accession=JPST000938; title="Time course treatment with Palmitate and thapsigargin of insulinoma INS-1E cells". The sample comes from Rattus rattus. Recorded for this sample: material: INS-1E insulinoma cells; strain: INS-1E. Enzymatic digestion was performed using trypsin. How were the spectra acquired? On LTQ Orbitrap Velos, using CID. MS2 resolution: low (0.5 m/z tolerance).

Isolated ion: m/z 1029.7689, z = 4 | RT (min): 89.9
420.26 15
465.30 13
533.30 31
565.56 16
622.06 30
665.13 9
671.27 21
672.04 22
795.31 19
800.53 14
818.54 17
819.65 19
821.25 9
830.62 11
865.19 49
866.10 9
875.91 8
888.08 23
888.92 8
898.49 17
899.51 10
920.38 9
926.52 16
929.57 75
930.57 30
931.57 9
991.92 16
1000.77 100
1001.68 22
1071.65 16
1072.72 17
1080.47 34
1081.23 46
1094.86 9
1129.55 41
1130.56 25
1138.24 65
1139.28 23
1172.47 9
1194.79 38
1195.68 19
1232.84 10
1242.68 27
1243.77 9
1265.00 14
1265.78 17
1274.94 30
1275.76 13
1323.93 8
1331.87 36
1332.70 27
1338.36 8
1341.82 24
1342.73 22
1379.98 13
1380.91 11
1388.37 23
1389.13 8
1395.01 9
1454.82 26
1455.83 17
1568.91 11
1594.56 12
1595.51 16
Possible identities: {"[+304.2054]-DLPTSPVDLVINC[+57.0215]LDC[+57.0215]PENAFLRDQPW[+31.9898]YK[+304.2054]": "fairly confident"}
Formula: C169[13C]14H283N45[15N]2O56S2
Precursor error: -3.1 ppm
Order taken from the database: P3-S5, P6-D8, P17-N19, A20-F21, R23-Q25, P26-K29
Fragment annotation: b1 420.26, y4^2 465.30, b2 533.30, b9^2 622.06, b5-H2O 800.53, b5 818.54, y10^2 830.62, b13^2 865.19, y4 929.57, y4+i 930.57, y13^2 1000.77, y14-H2O^2 1071.65, y14^2 1080.47, b8 1129.55, b8+i 1130.56, y15^2 1138.24, y6 or b18^2 1172.47, y16^2 1194.79, b9 1242.68, b9+i 1243.77, y17-H2O^2 1265.78, y17^2 1274.94, y18^2 1331.87, b21^2 1338.36, b10 1341.82, b10+i 1342.73, y19^2 1388.37, b22^2 1395.01, b11 1454.82, b11+i 1455.83, b12 1568.91, b25^2 1594.56